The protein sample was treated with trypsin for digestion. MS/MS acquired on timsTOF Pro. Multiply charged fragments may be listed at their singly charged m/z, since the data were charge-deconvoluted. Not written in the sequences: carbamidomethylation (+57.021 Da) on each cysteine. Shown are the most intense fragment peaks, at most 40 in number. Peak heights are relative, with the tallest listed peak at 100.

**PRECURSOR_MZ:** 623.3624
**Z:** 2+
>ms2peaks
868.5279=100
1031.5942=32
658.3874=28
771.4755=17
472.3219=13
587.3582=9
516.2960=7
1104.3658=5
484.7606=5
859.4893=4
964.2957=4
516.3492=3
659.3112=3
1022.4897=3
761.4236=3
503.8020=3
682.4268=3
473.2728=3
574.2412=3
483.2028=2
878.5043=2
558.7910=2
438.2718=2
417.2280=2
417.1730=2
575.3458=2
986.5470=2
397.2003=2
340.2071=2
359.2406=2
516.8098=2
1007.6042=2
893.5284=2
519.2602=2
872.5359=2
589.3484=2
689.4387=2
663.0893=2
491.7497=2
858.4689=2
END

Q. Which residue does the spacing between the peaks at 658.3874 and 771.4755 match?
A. The spacing of 113.0881 matches leucine or isoleucine (L/I), whose residue mass is 113.0841.

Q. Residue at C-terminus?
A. Arginine, written R.

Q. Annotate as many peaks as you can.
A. {"359.2406": "y3", "472.3219": "y4", "587.3582": "y5", "658.3874": "y6", "771.4755": "y7", "868.5279": "y8", "1031.5942": "y9", "516.2960": "y9²⁺"}

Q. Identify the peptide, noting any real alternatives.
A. TIYPLADLLAR (very high)

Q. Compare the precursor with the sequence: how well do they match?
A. Since the calculated m/z is 623.3637, the error works out to -2.1 ppm.

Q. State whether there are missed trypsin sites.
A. Zero missed sites.

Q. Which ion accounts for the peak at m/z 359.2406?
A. Ion: y3. m/z: 359.2406. Corresponds to the last 3 residues (LAR), charge 1+.